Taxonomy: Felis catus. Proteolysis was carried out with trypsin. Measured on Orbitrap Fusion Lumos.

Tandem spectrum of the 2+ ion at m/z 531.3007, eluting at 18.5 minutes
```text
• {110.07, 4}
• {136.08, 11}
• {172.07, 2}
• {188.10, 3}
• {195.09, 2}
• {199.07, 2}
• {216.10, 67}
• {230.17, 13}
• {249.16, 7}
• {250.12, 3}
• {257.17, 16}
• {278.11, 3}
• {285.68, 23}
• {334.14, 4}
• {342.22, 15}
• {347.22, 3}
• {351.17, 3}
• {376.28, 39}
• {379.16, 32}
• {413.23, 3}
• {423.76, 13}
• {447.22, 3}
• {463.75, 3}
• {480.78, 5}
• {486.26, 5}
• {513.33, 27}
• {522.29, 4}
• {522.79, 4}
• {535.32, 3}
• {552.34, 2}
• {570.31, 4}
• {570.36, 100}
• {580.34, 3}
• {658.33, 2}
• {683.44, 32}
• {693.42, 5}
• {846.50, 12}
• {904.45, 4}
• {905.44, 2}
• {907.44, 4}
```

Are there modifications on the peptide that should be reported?
Yes, a TMT 6/10/11-plex tag on K7.

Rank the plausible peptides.
* TNYIGHK[TMT6plex], probability 0.99

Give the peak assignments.
376.28 y1, 513.33 y2, 570.36 y3, 683.44 y4, 342.22 y4(2+), 846.50 y5, 423.76 y5(2+), 480.78 y6(2+), 216.10 b2, 379.16 b3, 552.34 y3-H2O, 199.07 b2-NH3, 188.10 a2, 351.17 a3, 522.29 prec-H2O(2+), 522.79 prec-NH3(2+), 195.09 internal GH, 250.12 internal NY-CO, 278.11 internal NY, 110.07 imm(H), 136.08 imm(Y), 230.17 cleaved tag

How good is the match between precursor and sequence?
The error is 0.0 ppm relative to the theoretical m/z of 531.3007.